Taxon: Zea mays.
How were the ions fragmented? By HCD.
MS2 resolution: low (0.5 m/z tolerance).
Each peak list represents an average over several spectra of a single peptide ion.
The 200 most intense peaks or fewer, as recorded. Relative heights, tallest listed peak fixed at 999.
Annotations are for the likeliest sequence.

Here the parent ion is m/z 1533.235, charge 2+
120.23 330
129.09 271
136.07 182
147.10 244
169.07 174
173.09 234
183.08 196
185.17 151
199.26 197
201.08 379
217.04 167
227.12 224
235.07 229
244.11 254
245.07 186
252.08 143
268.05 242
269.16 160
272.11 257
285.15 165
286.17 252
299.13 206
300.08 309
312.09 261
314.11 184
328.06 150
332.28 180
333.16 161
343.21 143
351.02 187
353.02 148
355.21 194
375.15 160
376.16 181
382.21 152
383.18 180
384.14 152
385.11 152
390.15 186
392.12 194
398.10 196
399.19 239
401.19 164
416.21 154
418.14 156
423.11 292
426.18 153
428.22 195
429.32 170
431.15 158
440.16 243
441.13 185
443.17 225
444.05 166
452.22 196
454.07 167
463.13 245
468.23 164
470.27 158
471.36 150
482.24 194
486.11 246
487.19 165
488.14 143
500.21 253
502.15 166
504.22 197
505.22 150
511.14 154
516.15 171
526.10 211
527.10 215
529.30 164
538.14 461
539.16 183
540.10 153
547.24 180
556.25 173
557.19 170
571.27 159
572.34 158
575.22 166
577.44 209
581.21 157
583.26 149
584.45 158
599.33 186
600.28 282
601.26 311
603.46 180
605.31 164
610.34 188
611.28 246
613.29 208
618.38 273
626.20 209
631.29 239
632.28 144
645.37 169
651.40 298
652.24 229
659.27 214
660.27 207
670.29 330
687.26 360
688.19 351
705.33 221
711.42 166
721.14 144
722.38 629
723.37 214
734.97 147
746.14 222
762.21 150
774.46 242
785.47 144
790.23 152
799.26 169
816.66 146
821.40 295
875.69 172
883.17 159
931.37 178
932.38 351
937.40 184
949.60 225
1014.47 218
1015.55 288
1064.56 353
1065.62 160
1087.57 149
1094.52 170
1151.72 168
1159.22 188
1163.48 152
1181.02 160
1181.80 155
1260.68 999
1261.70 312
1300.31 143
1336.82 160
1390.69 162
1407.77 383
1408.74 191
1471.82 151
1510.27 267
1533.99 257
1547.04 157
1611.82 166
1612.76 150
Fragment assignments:
120.23	F immonium
129.09	y1-H2O
136.07	Y immonium
147.10	y1
173.09	b2
286.17	b3
423.11	y3
538.14	y4
539.16	y4 13C
600.28	b6-H2O
601.26	b6-NH3
618.38	b6
651.40	y5
687.26	b7-H2O
705.33	b7
722.38	y6
723.37	y6 13C
821.40	y7
931.37	b9
949.60	y8
1064.56	y9
1065.62	y9 13C
1094.52	b10
1260.68	y11
1261.70	y11 13C
1390.69	y12-NH3 or y25++
1407.77	y12
1408.74	y12 13C
1611.82	y14
1612.76	y14 13C
Peptide: ATIANM[Oxidation]SPEYGATMGFFPVDQVALDYLK (99%)
PTMs: oxidation on M6
Calculated mass: 3064.4562 Da
Matched intensity: 28%
Cleavages seen: 17 of 27
Residues whose order the peaks leave open: A1-T2, A4-M6, P8-E9, G11-M14, G15-F16, P18-V19, Y26-L27